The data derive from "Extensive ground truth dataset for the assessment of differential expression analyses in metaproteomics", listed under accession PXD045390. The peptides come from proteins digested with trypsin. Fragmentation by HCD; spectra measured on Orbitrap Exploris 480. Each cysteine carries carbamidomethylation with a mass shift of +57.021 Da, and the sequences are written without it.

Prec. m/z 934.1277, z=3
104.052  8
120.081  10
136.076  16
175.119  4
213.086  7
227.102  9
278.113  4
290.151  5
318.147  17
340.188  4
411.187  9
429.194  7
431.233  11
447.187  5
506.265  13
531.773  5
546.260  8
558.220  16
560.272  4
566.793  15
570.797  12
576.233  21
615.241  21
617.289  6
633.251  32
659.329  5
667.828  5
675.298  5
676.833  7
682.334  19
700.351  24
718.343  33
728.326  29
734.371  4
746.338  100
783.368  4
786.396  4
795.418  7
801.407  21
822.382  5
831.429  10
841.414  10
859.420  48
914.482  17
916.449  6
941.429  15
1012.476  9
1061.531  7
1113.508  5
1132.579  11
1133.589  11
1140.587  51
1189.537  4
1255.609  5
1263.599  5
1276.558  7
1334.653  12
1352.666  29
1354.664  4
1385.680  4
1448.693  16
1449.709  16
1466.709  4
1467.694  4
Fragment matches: 175.119 -> y1+ +R; 700.351 -> y6+; 1140.587 -> y10+; 570.797 -> y10++; 1255.609 -> y11+ +D; 1352.666 -> y12+ +P; 676.833 -> y12++; 1466.709 -> y13+ +N; 914.482 -> b8+; 1061.531 -> b9+ +F; 1132.579 -> b10+ +A; 566.793 -> b10++; 1263.599 -> b11+ +M; 1334.653 -> b12+ +A; 667.828 -> b12++; 1448.693 -> b13+ +N; 1449.709 -> y13-NH3+; 783.368 -> b7-H2O+; 659.329 -> b12-NH3++; 822.382 -> b15-NH3++; 278.113 -> a3+; 340.188 -> int PEI; 429.194 -> int EEVA; 104.052 -> Imm-M; 120.081 -> Imm-F; 1133.589 -> b10+ M+1
Ranking: {"SM[Oxidation]AERPIIFAMANPDPEITPEEVAR": "90%"}
PTMs: oxidation on M2 | Chemical formula: C121H194N32O40S2 | Theoretical neutral mass: 2799.3572 Da | Precursor error: +1.5 ppm | Explained intensity: 35% | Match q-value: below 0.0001 | Precursor neutral mass: 2799.361 Da | Stretches of unproven order: S1-I8, P16-T19, P20-A24